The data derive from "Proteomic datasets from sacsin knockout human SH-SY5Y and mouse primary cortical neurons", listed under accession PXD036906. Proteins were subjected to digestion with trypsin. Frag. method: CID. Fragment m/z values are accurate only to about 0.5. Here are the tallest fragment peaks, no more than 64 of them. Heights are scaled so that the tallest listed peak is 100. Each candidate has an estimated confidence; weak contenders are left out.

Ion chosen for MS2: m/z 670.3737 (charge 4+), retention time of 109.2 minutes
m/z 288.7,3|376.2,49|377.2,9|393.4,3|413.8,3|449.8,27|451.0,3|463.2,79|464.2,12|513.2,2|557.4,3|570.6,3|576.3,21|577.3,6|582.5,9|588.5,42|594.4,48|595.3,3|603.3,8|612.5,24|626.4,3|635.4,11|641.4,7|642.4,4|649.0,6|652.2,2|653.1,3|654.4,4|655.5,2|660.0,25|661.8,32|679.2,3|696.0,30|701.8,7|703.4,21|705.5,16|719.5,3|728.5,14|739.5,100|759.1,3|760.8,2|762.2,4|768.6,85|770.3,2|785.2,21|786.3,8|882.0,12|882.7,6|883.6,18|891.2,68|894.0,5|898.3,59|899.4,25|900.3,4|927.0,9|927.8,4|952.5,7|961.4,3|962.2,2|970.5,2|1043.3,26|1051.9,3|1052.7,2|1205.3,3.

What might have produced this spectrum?
(tmt)-LVPDMIPEVVSEQVSSYLSK(tmt) - confident, 99%

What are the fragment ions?
288.7 = y3^2+, 376.2 = y1, 377.2 = y1 M+1, 413.8 = y5^2+, 449.8 = b6^2+, 463.2 = y2, 464.2 = y2 M+1, 576.3 = y3, 577.3 = y3 M+1, 612.5 = b9^2+, 635.4 = y9^2+, 654.4 = b4, 661.8 = b10^2+, 705.5 = b11^2+, 728.5 = y11^2+, 739.5 = y4, 785.2 = b5, 786.3 = b5 M+1, 882.0 = y14-H2O^2+, 883.6 = b14^2+, 891.2 = y14^2+, 898.3 = b6, 899.4 = b6 M+1, 927.0 = b15^2+, 970.5 = b16^2+, 1043.3 = b17-H2O^2+, 1051.9 = b17^2+

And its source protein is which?
Cytosolic non-specific dipeptidase (Cndp2, Q9D1A2), residues 344 to 363.

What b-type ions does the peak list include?
b4, b5, b6, b9, b10, b11, b14, b15, b16 and b17.

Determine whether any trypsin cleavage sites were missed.
It has none.